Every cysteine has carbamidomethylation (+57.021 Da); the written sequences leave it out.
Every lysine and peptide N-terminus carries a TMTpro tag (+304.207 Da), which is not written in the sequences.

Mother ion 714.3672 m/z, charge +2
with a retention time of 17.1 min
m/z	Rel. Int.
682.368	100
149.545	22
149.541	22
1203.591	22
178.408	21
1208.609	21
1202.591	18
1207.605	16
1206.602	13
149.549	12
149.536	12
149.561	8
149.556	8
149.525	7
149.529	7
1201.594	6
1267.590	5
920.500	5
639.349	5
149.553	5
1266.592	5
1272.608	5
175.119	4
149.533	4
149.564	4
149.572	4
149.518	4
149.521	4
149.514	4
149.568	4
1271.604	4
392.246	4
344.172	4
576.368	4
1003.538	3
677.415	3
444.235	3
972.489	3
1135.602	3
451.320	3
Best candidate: SLATNEM[Oxidation]WR
Assignment confidence: 0.85
Formula: C55[13C]7H99N15[15N]2O19S; Intensity explained: 32%; Bonds covered: 5 of 8; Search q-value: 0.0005; Protein: Single-stranded DNA-binding protein, mitochondrial (SSBP1, Q04837); Location: 58-66; Species: Homo sapiens; Residues the ladder does not order: L2-A3, N5-E6, M7-W8
Interpreted peaks: 175.119 y1, 344.172 y2-NH3, 392.246 b1, 444.235 y3-CH4SO, 576.368 b3, 677.415 b4, 682.368 prec-CH4SO++, 920.500 b6, 972.489 y8-CH4SO, 1003.538 b7-CH4SO

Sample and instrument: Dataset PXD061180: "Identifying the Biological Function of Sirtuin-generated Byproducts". Material from Homo sapiens was analysed. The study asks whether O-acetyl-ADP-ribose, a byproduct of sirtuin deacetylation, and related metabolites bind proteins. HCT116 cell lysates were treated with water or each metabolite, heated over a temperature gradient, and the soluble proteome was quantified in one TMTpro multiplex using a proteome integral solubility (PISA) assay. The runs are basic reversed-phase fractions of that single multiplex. Conditions of this sample: strain: HCT116; material: cell lysate; extract: soluble fraction after 48-58 °C heat gradient; multiplexed treatments: water control, O-acetyl-ADP-ribose, ADP-ribose, nicotinamide, NAD, AMP (1 mM each). Digestion of the proteins employed trypsin. Run on Orbitrap Fusion Lumos, fragmented with HCD.